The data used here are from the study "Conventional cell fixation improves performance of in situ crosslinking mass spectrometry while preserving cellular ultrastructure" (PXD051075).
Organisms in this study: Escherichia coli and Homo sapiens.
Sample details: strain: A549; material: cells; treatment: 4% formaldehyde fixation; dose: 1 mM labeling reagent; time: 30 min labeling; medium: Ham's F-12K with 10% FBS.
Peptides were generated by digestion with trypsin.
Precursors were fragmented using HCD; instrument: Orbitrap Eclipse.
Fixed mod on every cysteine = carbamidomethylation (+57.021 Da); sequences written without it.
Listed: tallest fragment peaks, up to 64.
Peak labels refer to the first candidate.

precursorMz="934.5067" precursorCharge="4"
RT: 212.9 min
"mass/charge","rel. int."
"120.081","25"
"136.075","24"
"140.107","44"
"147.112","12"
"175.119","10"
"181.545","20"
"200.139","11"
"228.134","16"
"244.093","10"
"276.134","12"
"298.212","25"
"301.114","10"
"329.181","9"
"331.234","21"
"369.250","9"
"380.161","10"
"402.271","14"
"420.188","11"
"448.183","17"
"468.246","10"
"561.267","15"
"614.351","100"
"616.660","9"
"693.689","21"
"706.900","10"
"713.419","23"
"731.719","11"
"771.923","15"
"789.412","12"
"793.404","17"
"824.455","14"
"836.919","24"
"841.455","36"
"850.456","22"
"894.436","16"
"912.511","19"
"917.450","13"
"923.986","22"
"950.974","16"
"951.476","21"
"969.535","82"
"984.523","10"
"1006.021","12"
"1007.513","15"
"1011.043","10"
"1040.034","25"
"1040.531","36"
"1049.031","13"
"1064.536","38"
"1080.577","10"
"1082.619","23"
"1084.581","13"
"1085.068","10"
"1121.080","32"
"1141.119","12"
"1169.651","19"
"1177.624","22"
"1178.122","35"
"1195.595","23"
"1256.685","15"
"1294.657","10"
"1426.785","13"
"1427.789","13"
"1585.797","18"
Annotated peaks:
120.081: imm(F)
136.075: imm(Y)
147.112: y1+
200.139: internal-NL-CO
228.134: internal-NL
298.212: b2+
329.181: internal-TNL
331.234: y2+
369.250: b3+
402.271: y3+
468.246: internal-PDAK[Propionyl]
614.351: y5+
706.900: b12++
713.419: y6+
789.412: b21+++
824.455: y7-NH3+
841.455: b15-H2O++
850.456: b15++
912.511: y8+
923.986: b16++
969.535: y9+
1040.034: b18-H2O++
1040.531: b18-NH3++
1049.031: b18++
1082.619: y10+
1169.651: y11+
1256.685: y12+
1426.785: y14+
1427.789: y14+ isotope
Possible peptides:
* LK[Propionyl]ASLDRPFTNLESAFYSIVGLSSLGAQVPDAK[Propionyl]K	very likely, 85%
Modifications: propionylation on K2 and propionylation on K33
Chemical formula: C170H272N42O52
Monoisotopic mass: 3733.9931 Da
Backbone bonds with an ion: 18 of 33
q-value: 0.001
From protein: Dolichyl-diphosphooligosaccharide--protein glycosyltransferase subunit 2 (RPN2, P04844)
Taxon: Homo sapiens
Precursor neutral mass: 3733.998 Da